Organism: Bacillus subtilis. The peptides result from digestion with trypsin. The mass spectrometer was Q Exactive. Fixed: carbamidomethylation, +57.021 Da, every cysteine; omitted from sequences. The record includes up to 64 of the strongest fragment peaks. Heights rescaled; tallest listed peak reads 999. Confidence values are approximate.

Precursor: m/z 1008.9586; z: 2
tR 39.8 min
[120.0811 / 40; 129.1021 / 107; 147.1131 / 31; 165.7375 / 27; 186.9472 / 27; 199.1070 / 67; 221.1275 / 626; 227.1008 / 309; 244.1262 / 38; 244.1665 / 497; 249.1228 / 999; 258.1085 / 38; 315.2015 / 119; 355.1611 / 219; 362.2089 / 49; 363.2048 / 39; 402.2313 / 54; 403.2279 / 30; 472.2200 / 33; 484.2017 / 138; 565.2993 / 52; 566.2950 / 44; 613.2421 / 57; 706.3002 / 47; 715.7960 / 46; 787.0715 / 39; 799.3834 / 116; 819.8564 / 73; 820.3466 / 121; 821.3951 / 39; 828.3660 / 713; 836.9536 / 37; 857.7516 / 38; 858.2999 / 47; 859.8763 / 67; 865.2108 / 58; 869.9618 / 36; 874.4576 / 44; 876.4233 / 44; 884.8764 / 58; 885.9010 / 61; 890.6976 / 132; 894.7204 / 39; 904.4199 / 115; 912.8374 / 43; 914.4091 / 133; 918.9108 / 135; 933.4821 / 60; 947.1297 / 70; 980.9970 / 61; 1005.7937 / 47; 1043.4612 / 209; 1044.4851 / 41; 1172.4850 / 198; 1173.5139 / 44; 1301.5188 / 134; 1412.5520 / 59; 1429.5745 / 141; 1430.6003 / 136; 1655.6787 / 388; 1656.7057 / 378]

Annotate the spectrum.
y1 147.1131, y2 244.1665, y3 315.2015, y4 402.2313, y5 565.2993, y7 799.3834, y8 914.4091, y9 1043.4612, y14 1655.6787, y14^2+ 828.3660, b2 249.1228, b3 362.2089, y1-H2O 129.1021, y12-H2O^2+ 706.3002, y14-NH3^2+ 819.8564, a2 221.1275, int. PE-CO 199.1070, int. PE 227.1008, int. EQ 258.1085, int. PEQ 355.1611, int. PEQE 484.2017, int. PEQEE 613.2421, F immonium 120.0811

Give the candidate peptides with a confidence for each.
  TFLPEQEEEDSFYSAPK | 98%

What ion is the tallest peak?
The ion observed at m/z 249.1228 is b2. It represents the first 2 residues (TF), charge 1+.

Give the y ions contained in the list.
y1, y2, y3, y4, y5, y7, y8, y9 and y14.

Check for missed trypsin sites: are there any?
No.